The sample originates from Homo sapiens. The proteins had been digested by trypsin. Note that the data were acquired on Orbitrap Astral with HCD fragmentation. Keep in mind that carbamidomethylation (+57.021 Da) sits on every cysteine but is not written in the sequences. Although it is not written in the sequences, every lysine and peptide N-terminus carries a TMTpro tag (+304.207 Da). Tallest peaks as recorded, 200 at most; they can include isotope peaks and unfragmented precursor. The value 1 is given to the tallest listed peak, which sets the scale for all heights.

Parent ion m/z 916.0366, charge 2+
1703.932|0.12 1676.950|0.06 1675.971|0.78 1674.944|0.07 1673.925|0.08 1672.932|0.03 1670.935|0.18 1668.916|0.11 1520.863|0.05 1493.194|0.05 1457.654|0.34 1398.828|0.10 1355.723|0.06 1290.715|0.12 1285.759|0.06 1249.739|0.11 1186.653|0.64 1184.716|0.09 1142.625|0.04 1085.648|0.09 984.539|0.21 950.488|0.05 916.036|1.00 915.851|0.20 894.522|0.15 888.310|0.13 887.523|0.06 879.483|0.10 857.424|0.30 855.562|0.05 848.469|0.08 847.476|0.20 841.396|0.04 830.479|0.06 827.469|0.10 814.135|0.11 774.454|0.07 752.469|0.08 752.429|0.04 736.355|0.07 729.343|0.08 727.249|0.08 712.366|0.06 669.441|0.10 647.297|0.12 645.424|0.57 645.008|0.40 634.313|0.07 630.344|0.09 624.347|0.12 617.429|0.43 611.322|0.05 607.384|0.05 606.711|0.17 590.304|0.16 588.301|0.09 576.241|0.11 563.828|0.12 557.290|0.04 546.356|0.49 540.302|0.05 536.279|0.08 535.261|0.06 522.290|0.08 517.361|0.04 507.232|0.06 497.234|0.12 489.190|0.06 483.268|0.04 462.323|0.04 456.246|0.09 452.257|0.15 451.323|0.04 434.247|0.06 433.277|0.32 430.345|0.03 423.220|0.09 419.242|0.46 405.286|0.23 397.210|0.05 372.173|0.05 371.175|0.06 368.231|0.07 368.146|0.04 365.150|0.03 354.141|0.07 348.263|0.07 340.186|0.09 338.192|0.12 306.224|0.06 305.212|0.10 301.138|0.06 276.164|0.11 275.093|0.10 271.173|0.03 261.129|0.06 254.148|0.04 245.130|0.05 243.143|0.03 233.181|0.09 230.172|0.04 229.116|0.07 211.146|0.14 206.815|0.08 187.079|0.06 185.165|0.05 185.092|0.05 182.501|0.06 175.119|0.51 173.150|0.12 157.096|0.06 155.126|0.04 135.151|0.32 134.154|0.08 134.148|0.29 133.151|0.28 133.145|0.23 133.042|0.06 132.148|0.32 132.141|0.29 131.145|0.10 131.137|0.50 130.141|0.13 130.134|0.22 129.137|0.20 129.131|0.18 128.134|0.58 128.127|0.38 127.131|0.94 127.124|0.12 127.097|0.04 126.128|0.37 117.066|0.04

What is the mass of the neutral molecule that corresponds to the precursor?
1830.059 Da. Working: subtract the proton mass 1.00728 from the m/z, then multiply by 2.

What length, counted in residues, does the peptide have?
13 residues in total.

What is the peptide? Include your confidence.
QLVPLETVLDMLR
Confidence: 0.99

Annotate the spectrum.
precursor 2+ 916.036
tag reporter 127.131
y10 1186.653
tag reporter 128.134
b3 645.424
y1 175.119
tag reporter 131.137
b2 546.356
y3 419.242
a3 617.429
tag reporter 128.127
tag reporter 126.128
b1 433.277
tag reporter 132.148
tag reporter 135.151
tag reporter 134.148
tag reporter 132.141
tag reporter 133.151
a1 405.286
tag reporter 133.145
tag reporter 130.134
tag reporter 129.137
y7 847.476
tag reporter 129.131
tag reporter 130.141
tag reporter 127.124
tag reporter 131.145
tag ion 305.212
int. PLE 340.186
b7 1085.648
b8 1184.716
tag reporter 134.154
int. PLETV 540.302
b5 855.562
y2-NH3 271.173